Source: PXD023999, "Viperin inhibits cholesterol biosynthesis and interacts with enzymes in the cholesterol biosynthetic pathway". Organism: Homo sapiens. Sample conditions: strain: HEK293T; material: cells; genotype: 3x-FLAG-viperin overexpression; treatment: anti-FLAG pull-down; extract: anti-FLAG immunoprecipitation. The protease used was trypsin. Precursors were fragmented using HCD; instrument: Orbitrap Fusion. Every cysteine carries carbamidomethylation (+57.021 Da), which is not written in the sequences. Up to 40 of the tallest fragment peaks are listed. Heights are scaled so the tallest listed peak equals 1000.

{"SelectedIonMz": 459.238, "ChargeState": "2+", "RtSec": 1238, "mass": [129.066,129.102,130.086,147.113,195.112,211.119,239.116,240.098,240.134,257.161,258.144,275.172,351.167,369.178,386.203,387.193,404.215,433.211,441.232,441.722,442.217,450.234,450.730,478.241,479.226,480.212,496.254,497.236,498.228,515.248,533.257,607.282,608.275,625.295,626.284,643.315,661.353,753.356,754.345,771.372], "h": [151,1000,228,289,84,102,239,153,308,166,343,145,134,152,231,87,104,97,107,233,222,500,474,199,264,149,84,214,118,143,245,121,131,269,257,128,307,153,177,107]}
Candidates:
  QQKEEQK, probability 99%
Monoisotopic mass: 916.4614 Da
Intensity explained: 68%
Source protein: Arginine and glutamate-rich protein 1 (ARGLU1, Q9NWB6)
Protein positions: 247-253
Precursor neutral mass: 916.461 Da
Residues the ladder does not order: none
Peak identities:
y1-H2O 129.10
p-H2O++ 450.23
p-NH3++ 450.73
y2-NH3 258.14
y5 661.35
y1 147.11
b5-H2O 625.30
b5-NH3 626.28
y4 533.26
b2-H2O 239.12
y3-H2O 386.20
y1-NH3 130.09
b4-NH3 497.24
b6-NH3 754.35
y2-H2O 257.16
b2-NH3 240.10
b6-H2O 753.36
y2 275.17
y4-H2O 515.25
b6 771.37
y3 404.22
b4-H2O 496.25